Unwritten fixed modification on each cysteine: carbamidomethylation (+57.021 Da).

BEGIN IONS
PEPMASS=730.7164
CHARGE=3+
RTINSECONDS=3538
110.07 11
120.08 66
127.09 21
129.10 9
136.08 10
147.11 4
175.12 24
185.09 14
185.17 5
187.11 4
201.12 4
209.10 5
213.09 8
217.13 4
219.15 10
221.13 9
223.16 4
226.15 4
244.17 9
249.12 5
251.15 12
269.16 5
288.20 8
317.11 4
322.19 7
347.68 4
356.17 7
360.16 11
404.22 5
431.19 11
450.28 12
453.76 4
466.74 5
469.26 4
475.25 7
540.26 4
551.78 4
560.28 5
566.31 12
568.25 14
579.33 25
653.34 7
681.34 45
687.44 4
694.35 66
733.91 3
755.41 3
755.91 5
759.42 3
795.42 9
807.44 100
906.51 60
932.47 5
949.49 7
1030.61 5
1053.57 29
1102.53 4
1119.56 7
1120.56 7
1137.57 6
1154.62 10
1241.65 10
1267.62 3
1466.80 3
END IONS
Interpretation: DPFAHLPK(+43.01)STFVLDEFKR
Confidence: confident, 99%
Mods: carbamylation on K8
Calculated monoisotopic mass: 2189.1269 Da
Precursor error: +0.2 ppm
Share of listed intensity explained: 84%
Protein match: Elongation factor 1-gamma (EEF1G, P26641)
Position in protein: 278-295
Taxon: Homo sapiens
Neutral mass: 2189.127 Da
Assigned peaks: 110.07 -> immonium H, 120.08 -> immonium F, 175.12 -> y1, 185.09 -> a2, 209.10 -> internal-AH, 213.09 -> b2, 217.13 -> y3-NH3++, 221.13 -> internal-TF-CO, 223.16 -> internal-HL-CO, 249.12 -> internal-TF, 251.15 -> internal-HL, 269.16 -> internal-PK(+43.01), 322.19 -> internal-AHL, 347.68 -> y5++, 356.17 -> internal-FAH, 360.16 -> b3, 404.22 -> y6++, 431.19 -> b4, 450.28 -> y3, 453.76 -> y7++, 466.74 -> b8-NH3++, 469.26 -> internal-FAHL, 475.25 -> b8++, 540.26 -> a5, 560.28 -> b10-H2O++, 566.31 -> internal-PFAHL, 568.25 -> b5, 579.33 -> y4, 653.34 -> a6, 681.34 -> b6, 694.35 -> y5, 755.41 -> y12++, 755.91 -> y12++ iso1, 807.44 -> y6, 906.51 -> y7, 932.47 -> b8-NH3, 949.49 -> b8, 1053.57 -> y8, 1119.56 -> b10-H2O, 1120.56 -> b10-H2O iso1, 1137.57 -> b10, 1154.62 -> y9, 1241.65 -> y10

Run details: The sample was prepared from Homo sapiens. Recorded for this sample: clinical group: histologically normal; time: adult; material: CD4+ T cells; extract: SDS-PAGE gel protein fractionation; method: gel fractionation, LTQ Orbitrap Velos; fraction: 27. The protease here was trypsin. Fragmentation = HCD.